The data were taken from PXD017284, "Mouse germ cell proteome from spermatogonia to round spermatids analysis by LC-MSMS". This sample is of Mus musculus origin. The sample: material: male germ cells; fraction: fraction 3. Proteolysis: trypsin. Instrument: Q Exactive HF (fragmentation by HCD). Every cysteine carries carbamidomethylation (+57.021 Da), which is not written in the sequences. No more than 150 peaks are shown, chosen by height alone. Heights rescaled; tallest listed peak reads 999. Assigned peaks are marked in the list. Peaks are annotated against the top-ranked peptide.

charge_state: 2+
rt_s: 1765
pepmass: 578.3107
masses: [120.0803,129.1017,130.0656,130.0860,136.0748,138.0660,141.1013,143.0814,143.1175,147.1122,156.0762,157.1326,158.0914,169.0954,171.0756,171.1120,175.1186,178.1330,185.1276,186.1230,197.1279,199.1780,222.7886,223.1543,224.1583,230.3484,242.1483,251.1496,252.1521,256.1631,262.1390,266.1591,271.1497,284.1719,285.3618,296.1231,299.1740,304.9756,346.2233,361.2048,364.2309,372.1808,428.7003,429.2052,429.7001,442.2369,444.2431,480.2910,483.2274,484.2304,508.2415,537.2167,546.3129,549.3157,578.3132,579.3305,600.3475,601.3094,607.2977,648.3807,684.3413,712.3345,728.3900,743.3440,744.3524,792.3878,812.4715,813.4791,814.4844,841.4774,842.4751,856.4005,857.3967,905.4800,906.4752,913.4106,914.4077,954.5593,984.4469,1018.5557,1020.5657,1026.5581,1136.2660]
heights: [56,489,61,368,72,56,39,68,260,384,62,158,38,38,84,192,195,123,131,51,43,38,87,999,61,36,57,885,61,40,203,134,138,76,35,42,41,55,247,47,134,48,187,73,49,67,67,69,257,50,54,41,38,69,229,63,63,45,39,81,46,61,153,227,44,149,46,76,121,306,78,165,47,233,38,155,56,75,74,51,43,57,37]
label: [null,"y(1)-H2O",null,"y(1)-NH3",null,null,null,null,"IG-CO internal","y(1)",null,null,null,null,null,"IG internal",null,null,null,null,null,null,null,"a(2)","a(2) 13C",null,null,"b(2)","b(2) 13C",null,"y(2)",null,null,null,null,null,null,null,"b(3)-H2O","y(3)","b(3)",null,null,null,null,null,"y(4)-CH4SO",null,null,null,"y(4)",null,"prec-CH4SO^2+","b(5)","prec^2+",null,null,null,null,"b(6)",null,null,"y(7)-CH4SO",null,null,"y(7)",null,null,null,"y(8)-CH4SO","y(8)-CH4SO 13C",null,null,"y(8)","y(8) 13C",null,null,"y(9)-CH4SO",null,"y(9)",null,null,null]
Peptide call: HLIGQVM(+15.99)VDK [99%]
Mods: oxidation on M7 | Calculated monoisotopic mass: 1154.6118 Da | Error: -4.3 ppm | Backbone bonds with an ion: 8 of 9 | Source protein: tRNA (guanine(37)-N(1))-methyltransferase (Trmt5, Q9D0C4) | Protein positions: 213-222 | Organism: Mus musculus | Precursor neutral mass: 1154.607 Da